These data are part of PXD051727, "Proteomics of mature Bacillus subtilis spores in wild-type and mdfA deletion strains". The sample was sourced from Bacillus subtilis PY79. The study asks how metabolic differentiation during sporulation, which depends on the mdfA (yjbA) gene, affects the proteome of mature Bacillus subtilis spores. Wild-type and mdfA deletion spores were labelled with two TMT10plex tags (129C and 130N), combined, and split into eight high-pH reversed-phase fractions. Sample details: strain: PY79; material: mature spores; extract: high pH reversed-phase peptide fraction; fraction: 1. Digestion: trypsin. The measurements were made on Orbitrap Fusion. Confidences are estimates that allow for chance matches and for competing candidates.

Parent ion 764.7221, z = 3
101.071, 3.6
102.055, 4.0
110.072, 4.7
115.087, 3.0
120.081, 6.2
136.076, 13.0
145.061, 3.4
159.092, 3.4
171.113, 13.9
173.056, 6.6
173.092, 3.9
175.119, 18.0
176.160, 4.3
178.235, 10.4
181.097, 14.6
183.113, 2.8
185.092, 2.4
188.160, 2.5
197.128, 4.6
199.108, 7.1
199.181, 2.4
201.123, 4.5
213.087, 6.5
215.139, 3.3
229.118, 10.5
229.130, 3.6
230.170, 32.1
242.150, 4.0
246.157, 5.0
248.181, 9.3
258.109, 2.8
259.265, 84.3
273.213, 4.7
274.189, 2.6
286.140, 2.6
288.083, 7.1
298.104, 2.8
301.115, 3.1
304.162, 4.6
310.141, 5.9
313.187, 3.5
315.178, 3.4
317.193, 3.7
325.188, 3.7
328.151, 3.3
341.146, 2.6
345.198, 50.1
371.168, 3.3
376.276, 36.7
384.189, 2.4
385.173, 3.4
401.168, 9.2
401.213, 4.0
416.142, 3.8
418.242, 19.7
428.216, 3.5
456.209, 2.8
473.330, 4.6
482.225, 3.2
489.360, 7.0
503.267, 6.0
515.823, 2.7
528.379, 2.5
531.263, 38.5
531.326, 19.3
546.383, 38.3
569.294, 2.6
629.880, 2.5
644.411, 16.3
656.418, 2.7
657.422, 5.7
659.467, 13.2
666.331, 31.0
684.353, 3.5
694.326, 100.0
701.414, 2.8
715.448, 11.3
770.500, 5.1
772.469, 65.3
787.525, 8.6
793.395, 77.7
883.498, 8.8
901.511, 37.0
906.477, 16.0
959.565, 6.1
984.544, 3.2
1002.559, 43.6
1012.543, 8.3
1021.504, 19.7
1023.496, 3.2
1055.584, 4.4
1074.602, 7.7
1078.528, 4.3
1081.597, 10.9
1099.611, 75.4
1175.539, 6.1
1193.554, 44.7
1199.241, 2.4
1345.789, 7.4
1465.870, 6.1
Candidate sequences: {"[TMT6plex]-DGEYVLDGDPTEGALLTAAR": "99%"}
Precursor mass error: -1.7 ppm; Source protein: Calcium-transporting ATPase (yloB, O34431); Location: 395-414; Observed mass: 2291.144 Da; Residues whose order the peaks leave open: G2-E3
Peak labels: y1 175.12; y2 246.16; y3 317.19; y4 418.24; y5 531.33; y6 644.41; y7 715.45; y8 772.47; y9 901.51; y10 1002.56; y11 1099.61; b1 345.20; b3 531.26; b4 694.33; b5 793.40; b6 906.48; b7 1021.50; b8 1078.53; b9 1193.55; y2-NH3 229.13; y4-NH3 401.21; y9-H2O 883.50; y10-H2O 984.54; y11-H2O 1081.60; b9-H2O 1175.54; a3 503.27; a4 666.33; internal DG-CO 145.06; internal PT-CO 171.11; internal DG 173.06; internal TA 173.09; internal PT-H2O 181.10; internal DP-CO 185.09; internal LT-H2O 197.13; internal PT 199.11; internal LD-CO 201.12; internal DP 213.09; internal LT 215.14; internal LD 229.12; internal GAL 242.15; internal EGA 258.11; internal LDG 286.14; internal DGD 288.08; internal PTE-H2O 310.14; internal PTE 328.15; internal PTEG 385.17; internal LDGD 401.17; internal PTEGA 456.21; internal PTEGAL 569.29; immonium E 102.06; immonium Y 136.08; intact tag 230.17